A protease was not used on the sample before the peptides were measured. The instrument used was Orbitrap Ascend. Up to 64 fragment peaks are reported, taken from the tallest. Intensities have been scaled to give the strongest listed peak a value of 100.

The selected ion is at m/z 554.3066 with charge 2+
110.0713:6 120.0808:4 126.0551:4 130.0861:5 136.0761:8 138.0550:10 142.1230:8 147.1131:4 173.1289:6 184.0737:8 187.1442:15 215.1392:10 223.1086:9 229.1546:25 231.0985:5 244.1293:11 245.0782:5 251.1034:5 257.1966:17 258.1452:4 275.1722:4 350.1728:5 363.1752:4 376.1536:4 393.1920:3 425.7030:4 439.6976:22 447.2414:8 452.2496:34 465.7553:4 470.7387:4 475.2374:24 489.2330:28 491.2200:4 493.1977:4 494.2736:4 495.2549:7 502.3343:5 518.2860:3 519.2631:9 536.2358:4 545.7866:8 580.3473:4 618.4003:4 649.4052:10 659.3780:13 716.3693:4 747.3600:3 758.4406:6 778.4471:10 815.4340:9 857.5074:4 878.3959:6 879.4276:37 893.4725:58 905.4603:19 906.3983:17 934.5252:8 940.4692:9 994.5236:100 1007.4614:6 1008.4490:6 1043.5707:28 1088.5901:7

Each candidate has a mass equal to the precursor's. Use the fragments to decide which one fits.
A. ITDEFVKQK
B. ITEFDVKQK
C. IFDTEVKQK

The peptide is ITDEFVKQK (A). Matched b and y ions: 9 for A, 7 for B and 4 for C.

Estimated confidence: high, 99%
Assignments:
- 994.5236: y8
- 893.4725: y7
- 187.1442: a2
- 649.4052: y5
- 778.4471: y6
- 215.1392: b2
- 815.4340: b7-H2O
- 447.2414: y7^2
- 130.0861: y1-NH3
- 502.3343: y4
- 147.1131: y1
- 258.1452: y2-NH3
- 120.0808: immonium F
- 275.1722: y2
- 493.1977: TDEF internal
Probable second peptide in the scan: APSHAYHGGVL/2 at m/z 554.78, with b4 393.1920, y7 716.3693, b9 878.3959, y9 940.4692